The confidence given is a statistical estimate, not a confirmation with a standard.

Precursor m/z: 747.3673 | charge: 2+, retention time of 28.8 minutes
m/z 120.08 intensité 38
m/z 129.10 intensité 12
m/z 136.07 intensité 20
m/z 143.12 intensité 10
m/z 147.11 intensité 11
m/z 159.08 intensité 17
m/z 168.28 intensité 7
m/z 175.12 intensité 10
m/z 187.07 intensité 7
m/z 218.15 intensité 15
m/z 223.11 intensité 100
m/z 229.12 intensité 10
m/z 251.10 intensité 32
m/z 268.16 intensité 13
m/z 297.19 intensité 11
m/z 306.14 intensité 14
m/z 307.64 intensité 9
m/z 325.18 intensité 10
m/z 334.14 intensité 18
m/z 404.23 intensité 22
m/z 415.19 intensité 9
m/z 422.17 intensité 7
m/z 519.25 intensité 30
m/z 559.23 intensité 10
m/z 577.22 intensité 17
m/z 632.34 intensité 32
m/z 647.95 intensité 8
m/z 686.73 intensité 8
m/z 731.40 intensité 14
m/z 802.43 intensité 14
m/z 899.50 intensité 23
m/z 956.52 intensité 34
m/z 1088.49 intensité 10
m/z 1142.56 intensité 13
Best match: SYTGEGPAVIDWAK
Posterior probability: 0.99
Close rivals: none close
Modifications: none | Calculated mass: 1492.7198 Da | Precursor error: +0.2 ppm | Cleavages seen: 9 of 13 | Source protein: Fucoxanthin chlorophyll a/c protein, deviant (PHATRDRAFT_48798, B7G8E5) | Observed mass: 1492.720 Da | Residues the ladder does not order: S1-Y2, T3-E5, P7-A8
Fragment annotation:
m/z 120.08 intensité 38 "?"
m/z 129.10 intensité 12 "y1-H2O"
m/z 136.07 intensité 20 "imm Y"
m/z 143.12 intensité 10 "?"
m/z 147.11 intensité 11 "y1"
m/z 159.08 intensité 17 "internal-TG"
m/z 168.28 intensité 7 "?"
m/z 175.12 intensité 10 "?"
m/z 187.07 intensité 7 "internal-GE"
m/z 218.15 intensité 15 "y2"
m/z 223.11 intensité 100 "a2"
m/z 229.12 intensité 10 "internal-ID"
m/z 251.10 intensité 32 "b2"
m/z 268.16 intensité 13 "internal-PAV"
m/z 297.19 intensité 11 "?"
m/z 306.14 intensité 14 "?"
m/z 307.64 intensité 9 "?"
m/z 325.18 intensité 10 "internal-GPAV"
m/z 334.14 intensité 18 "b3-H2O"
m/z 404.23 intensité 22 "y3"
m/z 415.19 intensité 9 "internal-IDW"
m/z 422.17 intensité 7 "?"
m/z 519.25 intensité 30 "y4"
m/z 559.23 intensité 10 "?"
m/z 577.22 intensité 17 "?"
m/z 632.34 intensité 32 "y5"
m/z 647.95 intensité 8 "?"
m/z 686.73 intensité 8 "?"
m/z 731.40 intensité 14 "y6"
m/z 802.43 intensité 14 "?"
m/z 899.50 intensité 23 "y8"
m/z 956.52 intensité 34 "y9"
m/z 1088.49 intensité 10 "?"
m/z 1142.56 intensité 13 "?"

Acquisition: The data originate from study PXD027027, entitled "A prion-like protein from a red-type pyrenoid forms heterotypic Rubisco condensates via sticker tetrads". Sample: Phaeodactylum tricornutum CCAP 1055/1. Sample details: strain: CCAP 1055/1; material: cells, soluble lysate fraction; extract: anti-Rubisco co-immunoprecipitation. Peptides were generated by digestion with trypsin. Fragmentation was carried out by HCD, with Q Exactive as the instrument.